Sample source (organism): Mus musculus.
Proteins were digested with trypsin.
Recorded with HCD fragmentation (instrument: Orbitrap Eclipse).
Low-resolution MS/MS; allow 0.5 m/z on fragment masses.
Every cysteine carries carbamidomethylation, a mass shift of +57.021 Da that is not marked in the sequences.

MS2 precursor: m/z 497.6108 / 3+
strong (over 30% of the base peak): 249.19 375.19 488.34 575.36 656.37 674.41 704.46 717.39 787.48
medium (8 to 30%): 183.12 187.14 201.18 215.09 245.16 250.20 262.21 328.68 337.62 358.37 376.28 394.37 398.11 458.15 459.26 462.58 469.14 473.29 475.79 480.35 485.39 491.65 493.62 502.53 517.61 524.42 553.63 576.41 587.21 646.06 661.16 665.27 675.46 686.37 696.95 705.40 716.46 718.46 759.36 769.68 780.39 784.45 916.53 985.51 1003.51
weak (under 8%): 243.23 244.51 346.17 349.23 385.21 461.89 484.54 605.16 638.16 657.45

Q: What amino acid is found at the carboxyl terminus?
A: The residue is arginine (R).

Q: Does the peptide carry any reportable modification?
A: Modifications to report: none.

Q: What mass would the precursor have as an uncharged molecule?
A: Using (m/z − 1.00728) × 3, the mass is 1489.811 Da.

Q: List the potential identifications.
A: RSLTESLESILSR (secure)

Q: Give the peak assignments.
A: y5 = 575.36 | b6 = 674.41 | y6 = 704.46 | y3 = 375.19 | b7 = 787.48 | y4 = 488.34 | b6-H2O = 656.37 | y2 = 262.21 | precursor-H2O+++ = 491.65 | y3 iso1 = 376.28 | b9-H2O = 985.51 | b8 = 916.53 | b6 iso1 = 675.46 | y6 iso1 = 705.40 | b9 = 1003.51 | b9++ = 502.53 | y2-NH3 or y4++ = 245.16 | y9++ = 517.61 | b6-H2O++ = 328.68 | b7++ = 394.37 | y5 iso1 = 576.41 | b6-H2O iso1 = 657.45 | b7-H2O++ = 385.21

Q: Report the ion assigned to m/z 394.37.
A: The annotation at m/z 394.37 is b7++, which stands for the first 7 residues (RSLTESL), charge 2+.

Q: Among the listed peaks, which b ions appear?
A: b6, b7, b8 and b9.